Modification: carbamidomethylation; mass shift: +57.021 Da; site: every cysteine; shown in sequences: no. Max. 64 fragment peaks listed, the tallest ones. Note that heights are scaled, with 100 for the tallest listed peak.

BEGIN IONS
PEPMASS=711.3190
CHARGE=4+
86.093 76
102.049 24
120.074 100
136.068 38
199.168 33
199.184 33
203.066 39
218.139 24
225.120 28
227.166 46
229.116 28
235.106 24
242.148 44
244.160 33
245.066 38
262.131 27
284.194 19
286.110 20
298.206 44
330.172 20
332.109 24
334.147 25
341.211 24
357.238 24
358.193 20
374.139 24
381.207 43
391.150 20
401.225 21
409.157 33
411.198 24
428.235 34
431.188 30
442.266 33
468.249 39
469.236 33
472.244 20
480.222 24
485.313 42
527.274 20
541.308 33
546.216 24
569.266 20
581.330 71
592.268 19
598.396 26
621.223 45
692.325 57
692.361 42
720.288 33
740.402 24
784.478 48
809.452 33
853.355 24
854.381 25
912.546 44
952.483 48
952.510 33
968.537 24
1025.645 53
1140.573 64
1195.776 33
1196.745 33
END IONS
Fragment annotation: 381.207 [y3 +YAK] | 468.249 [y4 +S] | 581.330 [y5 +L] | 809.452 [y7 +VE] | 621.223 [b5] | 720.288 [b6 +V] | 692.361 [y6-H2O] | 374.139 [b3-H2O] | 235.106 [a2]
Candidate: FDENDVITCFANFESDEVELSYAK [90%]
Formula: C125H180N28O46S
Calculated mass: 2841.2327 Da
Precursor error: +5.0 ppm
Explained intensity: 16%
Backbone bonds with an ion: 6 of 23
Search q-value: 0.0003
Protein's organism: Homo sapiens
Residues whose order the peaks leave open: F1-D5, I7-E17, V18-E19, Y22-K24

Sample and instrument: Derived from Homo sapiens. Sample conditions: strain: TIG-120; material: dermal fibroblast cells. Proteolytic enzyme: trypsin. Instrument | TripleTOF 5600.